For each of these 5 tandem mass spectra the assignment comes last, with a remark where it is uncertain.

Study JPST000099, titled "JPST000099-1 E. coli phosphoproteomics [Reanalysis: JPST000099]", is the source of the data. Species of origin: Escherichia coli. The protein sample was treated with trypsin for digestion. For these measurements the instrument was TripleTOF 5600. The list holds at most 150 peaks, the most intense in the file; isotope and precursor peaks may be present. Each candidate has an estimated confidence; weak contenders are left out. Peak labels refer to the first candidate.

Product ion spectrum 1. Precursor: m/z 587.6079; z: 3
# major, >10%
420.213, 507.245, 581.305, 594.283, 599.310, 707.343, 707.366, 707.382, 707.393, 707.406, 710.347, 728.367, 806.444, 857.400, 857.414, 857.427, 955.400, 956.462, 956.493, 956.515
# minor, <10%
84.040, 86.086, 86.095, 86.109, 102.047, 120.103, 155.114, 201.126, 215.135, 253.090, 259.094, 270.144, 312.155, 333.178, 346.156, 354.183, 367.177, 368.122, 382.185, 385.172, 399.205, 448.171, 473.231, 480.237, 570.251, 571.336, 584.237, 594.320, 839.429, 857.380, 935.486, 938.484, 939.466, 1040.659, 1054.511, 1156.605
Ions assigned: 86.095 imm(L/I), 201.126 b2, 259.094 EE internal, 270.144 b3-H3PO4, 333.178 y3, 354.183 y7²⁺, 368.122 b3, 385.172 b4-H3PO4, 420.213 y4, 473.231 TLEE internal, 507.245 y5, 594.283 y6, 599.310 b6-H3PO4, 707.366 y7, 728.367 b7-H3PO4, 806.444 y8, 857.380 b8-H3PO4, 935.486 y9, 956.462 b9-H3PO4, 1156.605 b11-H3PO4
Proposed sequence: SLS[Phospho]DTLEEVLSSSGEK
Conf.: 0.70
Not ruled out: SLSDT[Phospho]LEEVLSSSGEK (prob. 0.15); S[Phospho]LSDTLEEVLSSSGEK (prob. 0.15)
Same sequence; the site is what is uncertain.
From protein: Uncharacterized protein YqjD (yqjD, P64583)
Protein's organism: Escherichia coli
Observed mass: 1759.802 Da

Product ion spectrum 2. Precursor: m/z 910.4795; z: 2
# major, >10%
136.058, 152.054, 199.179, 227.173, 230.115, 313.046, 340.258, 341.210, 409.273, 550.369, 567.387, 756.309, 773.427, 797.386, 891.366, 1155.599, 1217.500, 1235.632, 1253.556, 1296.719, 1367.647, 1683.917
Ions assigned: 199.179 a2, 227.173 b2, 340.258 b3, 550.369 b5-NH3, 567.387 b5, 773.427 y8, 797.386 y15²⁺, 1253.556 y12
Proposed sequence: ILLINPT[Phospho]DSDAVGNAVK
Conf.: 0.50
Not ruled out: ILLINPTDS[Phospho]DAVGNAVK (prob. 0.40)
Same sequence; the site is what is uncertain.
From protein: Ribose import binding protein RbsB (rbsB, P02925)
Protein's organism: Escherichia coli
Observed mass: 1818.944 Da

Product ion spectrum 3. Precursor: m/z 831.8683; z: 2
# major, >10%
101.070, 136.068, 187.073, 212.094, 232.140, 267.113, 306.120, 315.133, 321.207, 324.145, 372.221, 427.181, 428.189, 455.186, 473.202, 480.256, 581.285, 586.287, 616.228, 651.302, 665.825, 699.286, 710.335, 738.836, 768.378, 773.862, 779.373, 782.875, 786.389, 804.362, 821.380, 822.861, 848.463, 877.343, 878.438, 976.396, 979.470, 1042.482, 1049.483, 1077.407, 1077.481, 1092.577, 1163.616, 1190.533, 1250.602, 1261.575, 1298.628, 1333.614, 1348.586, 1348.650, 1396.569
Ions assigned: 101.070 imm(Q), 187.073 b2, 232.140 y2, 315.133 b3, 455.186 b5-H2O, 473.202 b5, 480.256 y4, 586.287 b6, 710.335 y6, 738.836 y13²⁺, 768.378 b8-H2O, 779.373 y7-H3PO4, 782.875 precursor-H3PO4²⁺, 786.389 b8, 822.861 precursor-H2O²⁺, 877.343 y7, 878.438 y8-H3PO4, 976.396 y8, 979.470 y9-H3PO4, 1077.481 y9, 1092.577 y10-H3PO4, 1163.616 y11-H3PO4, 1190.533 y10, 1261.575 y11, 1333.614 b13-H3PO4, 1348.586 y12
Proposed sequence: DAQSALTVS[Phospho]ETTFGR
Conf.: 0.80
Not ruled out: DAQSALTVSET[Phospho]TFGR (prob. 0.15)
Same sequence; the site is what is uncertain.
From protein: Large ribosomal subunit protein uL4 (rplD, P60725)
Protein's organism: Escherichia coli
Observed mass: 1661.722 Da

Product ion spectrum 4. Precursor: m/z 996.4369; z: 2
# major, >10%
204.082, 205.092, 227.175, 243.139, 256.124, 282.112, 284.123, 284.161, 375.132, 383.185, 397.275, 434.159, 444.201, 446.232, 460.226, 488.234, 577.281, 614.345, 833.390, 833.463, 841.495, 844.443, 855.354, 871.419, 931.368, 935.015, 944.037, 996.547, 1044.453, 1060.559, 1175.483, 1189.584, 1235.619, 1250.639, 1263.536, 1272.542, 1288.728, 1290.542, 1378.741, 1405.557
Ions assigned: 375.132 b3, 833.390 y8-H3PO4, 931.368 y8, 1044.453 y9, 1175.483 y10, 1290.542 y11, 1405.557 y12
Proposed sequence: DC[Carbamidomethyl]VLVDDMIDTGGT[Phospho]LC[Carbamidomethyl]K
Conf.: 0.70
Not ruled out: DC[Carbamidomethyl]VLVDDMIDT[Phospho]GGTLC[Carbamidomethyl]K (prob. 0.20)
Same sequence; the site is what is uncertain.
From protein: Ribose-phosphate pyrophosphokinase (prs, P0A719)
Protein's organism: Escherichia coli
Observed mass: 1990.859 Da

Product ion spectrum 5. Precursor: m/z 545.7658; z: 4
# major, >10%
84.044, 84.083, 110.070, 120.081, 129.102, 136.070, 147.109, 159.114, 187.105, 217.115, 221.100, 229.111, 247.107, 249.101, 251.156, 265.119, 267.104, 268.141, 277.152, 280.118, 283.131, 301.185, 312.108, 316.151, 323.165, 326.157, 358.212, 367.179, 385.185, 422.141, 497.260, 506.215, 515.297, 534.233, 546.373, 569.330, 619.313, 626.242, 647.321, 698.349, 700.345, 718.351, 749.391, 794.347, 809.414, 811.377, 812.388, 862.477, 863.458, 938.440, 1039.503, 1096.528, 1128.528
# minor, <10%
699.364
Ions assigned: 84.044 imm(E-H2O), 84.083 imm(K-NH3), 110.070 imm(H), 129.102 y1-H2O, 159.114 a2, 187.105 b2, 301.185 y3, 316.151 b3, 358.212 y4, 626.242 b5, 698.349 y19³⁺, 749.391 y7, 862.477 y8
Proposed sequence: SVEYM[Oxidation]AAQGVEHLYEVGPGK
Conf.: 0.90
Elemental formula: C96H146N24O32S
Calculated mass: 2179.0256 Da
Bond coverage: 8 of 19
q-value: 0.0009
From protein: Malonyl CoA-acyl carrier protein transacylase (fabD, Q8X8I7)
Protein's organism: Escherichia coli
Observed mass: 2179.034 Da